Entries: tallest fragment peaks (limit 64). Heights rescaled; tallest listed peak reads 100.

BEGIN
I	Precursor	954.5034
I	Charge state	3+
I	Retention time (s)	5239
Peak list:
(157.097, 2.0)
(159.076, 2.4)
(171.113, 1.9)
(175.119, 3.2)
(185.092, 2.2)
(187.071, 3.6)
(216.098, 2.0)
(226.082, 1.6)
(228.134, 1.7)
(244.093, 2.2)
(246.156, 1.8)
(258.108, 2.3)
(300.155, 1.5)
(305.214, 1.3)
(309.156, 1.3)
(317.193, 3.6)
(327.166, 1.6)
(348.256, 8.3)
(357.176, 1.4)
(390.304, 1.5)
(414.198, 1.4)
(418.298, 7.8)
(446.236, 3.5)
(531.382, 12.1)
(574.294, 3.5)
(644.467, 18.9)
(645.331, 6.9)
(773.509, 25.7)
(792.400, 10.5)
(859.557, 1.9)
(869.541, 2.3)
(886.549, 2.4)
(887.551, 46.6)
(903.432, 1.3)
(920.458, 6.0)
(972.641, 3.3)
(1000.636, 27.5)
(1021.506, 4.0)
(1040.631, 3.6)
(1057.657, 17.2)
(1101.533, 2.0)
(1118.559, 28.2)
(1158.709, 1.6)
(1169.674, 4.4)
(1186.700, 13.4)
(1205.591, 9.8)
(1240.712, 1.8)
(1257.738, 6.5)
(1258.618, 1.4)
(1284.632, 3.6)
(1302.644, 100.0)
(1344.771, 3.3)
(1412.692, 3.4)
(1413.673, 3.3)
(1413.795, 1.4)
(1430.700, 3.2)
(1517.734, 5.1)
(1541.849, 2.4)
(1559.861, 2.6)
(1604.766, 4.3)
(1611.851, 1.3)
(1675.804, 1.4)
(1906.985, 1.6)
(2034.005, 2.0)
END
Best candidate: (+304.21)-ILLENLGEASSQPSPTQFAQEAAR (very strong)
Modified residues: a TMTpro tag on the N-terminus; Molecular formula: C118[13C]7H202N32[15N]2O42; Calculated monoisotopic mass: 2860.4891 Da; Precursor error: -0.3 ppm; Matched intensity: 96%; Cleavages seen: 23 of 23; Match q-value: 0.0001; Source protein: Vacuolar protein sorting 13 homolog C (Vps13c, A0A8I5ZMR7); Protein's organism: Rattus norvegicus; Neutral mass: 2860.488 Da
Annotated peaks: 175.119 y1; 246.156 y2; 317.193 y3; 446.236 y4; 574.294 y5; 645.331 y6; 792.400 y7; 920.458 y8; 1021.506 y9; 1118.559 y10; 1205.591 y11; 1302.644 y12; 1430.700 y13; 1517.734 y14; 1604.766 y15; 1675.804 y16; 418.298 b1; 531.382 b2; 644.467 b3; 773.509 b4; 887.551 b5; 1000.636 b6; 1057.657 b7; 1186.700 b8; 1257.738 b9; 1344.771 b10; 1559.861 b12; 903.432 y8-17; 1101.533 y10-17; 1284.632 y12-18; 1412.692 y13-18; 1413.673 y13-17; 869.541 b5-18; 1040.631 b7-17; 1169.674 b8-17; 1240.712 b9-17; 1413.795 b11-18; 1541.849 b12-18; 390.304 a1; 859.557 a5; 972.641 a6; 1158.709 a8; 157.097 int. PS-28; 159.076 int. AS; 171.113 int. LG; 185.092 int. PS; 187.071 int. GE; 216.098 int. SQ; 226.082 int. EN-18; 228.134 int. NL; 244.093 int. EN; 258.108 int. QE; 300.155 int. LGE; 309.156 int. PTQ-18; 327.166 int. PTQ; 357.176 int. LEN; 414.198 int. ENLG; 305.214 whole tag

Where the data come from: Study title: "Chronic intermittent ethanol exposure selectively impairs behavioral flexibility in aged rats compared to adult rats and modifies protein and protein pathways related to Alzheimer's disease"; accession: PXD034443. The sample material stems from Rattus norvegicus. Digestion protease: trypsin. Spectrometer: Q Exactive HF.